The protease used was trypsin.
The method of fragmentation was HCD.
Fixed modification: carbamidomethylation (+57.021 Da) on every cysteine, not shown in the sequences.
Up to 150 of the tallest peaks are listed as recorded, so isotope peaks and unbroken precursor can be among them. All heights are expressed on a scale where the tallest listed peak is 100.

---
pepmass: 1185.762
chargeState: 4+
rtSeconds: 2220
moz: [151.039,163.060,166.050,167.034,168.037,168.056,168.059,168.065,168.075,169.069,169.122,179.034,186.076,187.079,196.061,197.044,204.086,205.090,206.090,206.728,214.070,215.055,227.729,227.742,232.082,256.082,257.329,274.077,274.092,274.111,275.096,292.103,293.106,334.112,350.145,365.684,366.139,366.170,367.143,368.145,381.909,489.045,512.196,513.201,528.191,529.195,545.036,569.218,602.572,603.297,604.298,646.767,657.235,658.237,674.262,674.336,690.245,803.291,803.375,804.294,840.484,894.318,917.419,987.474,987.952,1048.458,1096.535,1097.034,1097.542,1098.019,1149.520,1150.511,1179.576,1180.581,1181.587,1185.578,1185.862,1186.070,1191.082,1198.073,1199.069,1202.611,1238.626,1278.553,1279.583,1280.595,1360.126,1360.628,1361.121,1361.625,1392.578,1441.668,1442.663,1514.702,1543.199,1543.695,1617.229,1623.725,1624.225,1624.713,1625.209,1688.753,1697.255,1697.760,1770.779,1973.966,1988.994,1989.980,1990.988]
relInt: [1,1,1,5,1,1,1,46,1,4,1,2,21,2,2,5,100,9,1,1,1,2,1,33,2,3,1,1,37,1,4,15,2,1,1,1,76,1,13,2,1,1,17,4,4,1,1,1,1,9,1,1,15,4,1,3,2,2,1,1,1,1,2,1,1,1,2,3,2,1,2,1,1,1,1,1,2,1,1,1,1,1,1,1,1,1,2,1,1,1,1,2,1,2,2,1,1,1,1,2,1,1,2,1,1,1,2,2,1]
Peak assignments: 603.297 [y5+], 674.336 [y6+], 917.419 [y8+], 1048.458 [y9+], 1149.520 [y10+], 840.484 [b8+], 1688.753 [y15-NH3+], 168.065 [HexNAc-2H2O oxonium], 186.076 [HexNAc-H2O oxonium], 204.086 [HexNAc oxonium], 366.139 [HexHexNAc oxonium], 512.196 [HexHexNAcFuc oxonium], 528.191 [Hex2HexNAc oxonium], 1096.535 [Y1++], 1360.126 [Y4++], 1988.994 [Y0+], 169.069 [HexNAc-2H2O oxonium iso1], 187.079 [HexNAc-H2O oxonium iso1], 205.090 [HexNAc oxonium iso1], 206.090 [HexNAc oxonium iso2], 367.143 [HexHexNAc oxonium iso1], 368.145 [HexHexNAc oxonium iso2], 513.201 [HexHexNAcFuc oxonium iso1], 529.195 [Hex2HexNAc oxonium iso1], 604.298 [y5+ iso1], 1097.034 [Y1++ iso1], 1097.542 [Y1++ iso2], 1360.628 [Y4++ iso1], 1361.121 [Y4++ iso2], 1361.625 [Y4++ iso3]
ID: AVISLLNETMNEAPEETK, glycosylated (about 2750 Da of glycan, composition uncertain), taking the precursor as the M+1 isotope peak (very likely)